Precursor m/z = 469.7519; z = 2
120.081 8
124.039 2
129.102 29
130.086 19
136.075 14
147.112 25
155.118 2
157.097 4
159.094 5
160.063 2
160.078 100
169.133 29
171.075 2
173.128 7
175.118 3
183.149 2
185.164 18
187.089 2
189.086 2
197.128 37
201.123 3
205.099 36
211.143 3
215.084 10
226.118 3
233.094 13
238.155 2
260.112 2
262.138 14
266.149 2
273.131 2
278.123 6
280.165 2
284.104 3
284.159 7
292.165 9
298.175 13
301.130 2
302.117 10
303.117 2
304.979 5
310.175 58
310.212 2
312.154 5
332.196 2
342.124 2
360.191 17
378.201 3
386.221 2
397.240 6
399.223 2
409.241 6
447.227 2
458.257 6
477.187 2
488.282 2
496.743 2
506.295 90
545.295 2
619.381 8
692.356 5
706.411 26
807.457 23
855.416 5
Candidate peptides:
#1 MTSLPVYK (99%)
Monoisotopic mass: 937.4943 Da
Mass error: -5.4 ppm
Intensity explained: 69%
Bond coverage: 7 of 7
Source protein: Transketolase-like protein 2 (Tktl2, Q9D4D4)
Position in protein: 308-315
Organism: Mus musculus
Measured neutral mass: 937.489 Da
Assigned peaks: y1 +K (147.112), y2 +Y (310.175), y3 +V (409.241), y4 +P (506.295), y5 +L (619.381), y6 +S (706.411), y7 +T (807.457), b2 +MT (233.094), y1-H2O (129.102), y1-NH3 (130.086), y2-H2O (292.165), y4-H2O (488.282), b2-H2O (215.084), b3-H2O (302.117), a2 (205.099), internal-PV-CO (169.133), internal-TS-H2O (171.075), internal-SL-CO (173.128), internal-LP-CO (183.149), internal-TS (189.086), internal-PV (197.128), internal-SL (201.123), internal-LP (211.143), internal-SLP-H2O (280.165), internal-SLP (298.175), internal-LPV (310.212), internal-PVY (360.191), internal-SLPV (397.240), internal-TSLP (399.223), imm. Y (136.075)

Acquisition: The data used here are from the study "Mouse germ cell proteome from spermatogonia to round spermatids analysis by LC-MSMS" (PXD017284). Taxonomy: Mus musculus. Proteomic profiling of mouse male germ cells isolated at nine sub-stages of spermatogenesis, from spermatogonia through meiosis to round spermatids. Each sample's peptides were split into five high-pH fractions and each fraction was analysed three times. Recorded for this sample: material: male germ cells; fraction: fraction 4. Proteolysis: trypsin. The spectra come from Q Exactive HF, and fragmentation was by HCD.